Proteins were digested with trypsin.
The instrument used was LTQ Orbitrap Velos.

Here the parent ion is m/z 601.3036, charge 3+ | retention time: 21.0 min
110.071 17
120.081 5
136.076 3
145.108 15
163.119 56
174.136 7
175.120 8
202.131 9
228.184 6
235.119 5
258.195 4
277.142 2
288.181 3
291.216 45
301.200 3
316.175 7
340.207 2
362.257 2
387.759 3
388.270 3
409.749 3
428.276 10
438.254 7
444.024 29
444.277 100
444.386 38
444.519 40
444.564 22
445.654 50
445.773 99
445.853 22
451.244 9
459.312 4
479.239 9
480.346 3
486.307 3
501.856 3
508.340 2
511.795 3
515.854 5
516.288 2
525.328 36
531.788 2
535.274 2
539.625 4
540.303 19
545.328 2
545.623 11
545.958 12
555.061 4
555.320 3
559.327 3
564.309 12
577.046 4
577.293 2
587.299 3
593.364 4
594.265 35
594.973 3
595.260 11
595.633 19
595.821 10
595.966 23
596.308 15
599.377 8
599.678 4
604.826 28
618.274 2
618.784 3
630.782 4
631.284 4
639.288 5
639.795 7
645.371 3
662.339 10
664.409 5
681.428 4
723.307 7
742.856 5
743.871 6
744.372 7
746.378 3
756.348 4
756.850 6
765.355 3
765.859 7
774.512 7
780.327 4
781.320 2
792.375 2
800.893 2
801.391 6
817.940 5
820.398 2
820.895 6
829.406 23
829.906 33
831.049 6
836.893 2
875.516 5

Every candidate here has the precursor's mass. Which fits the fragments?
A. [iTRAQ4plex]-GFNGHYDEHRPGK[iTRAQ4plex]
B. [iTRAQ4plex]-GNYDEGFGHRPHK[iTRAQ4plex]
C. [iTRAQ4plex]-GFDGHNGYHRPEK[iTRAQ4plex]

B fits best.

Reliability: confident, 99%
Annotated peaks: 291.216 y1 +K[iTRAQ4plex] | 428.276 y2 +H | 525.328 y3 +P | 681.428 y4 +R | 409.749 y5^2 +H | 875.516 y6 +G | 438.254 y6^2 | 511.795 y7^2 +F | 540.303 y8^2 +G | 604.826 y9^2 +E | 662.339 y10^2 +D | 743.871 y11^2 +Y | 800.893 y12^2 +N | 202.131 b1 +[iTRAQ4plex]-G | 316.175 b2 +N | 479.239 b3 +Y | 594.265 b4 +D | 723.307 b5 +E | 780.327 b6 +G | 639.288 b10^2 | 756.348 b12^2 +PH | 664.409 y4-NH3 | 531.788 y8-NH3^2 | 595.821 y9-H2O^2 | 596.308 y9-NH3^2 | 792.375 y12-NH3^2 | 630.782 b10-NH3^2 | 174.136 a1 | 288.181 a2 | 451.244 a3 | 595.633 parent-NH3^3 | 110.071 imm(H) | 120.081 imm(F) | 136.076 imm(Y) | 145.108 whole tag | 595.966 parent-NH3^3 13C | 631.284 b10-NH3^2 13C | 639.795 b10^2 13C | 744.372 y11^2 13C | 756.850 b12^2 13C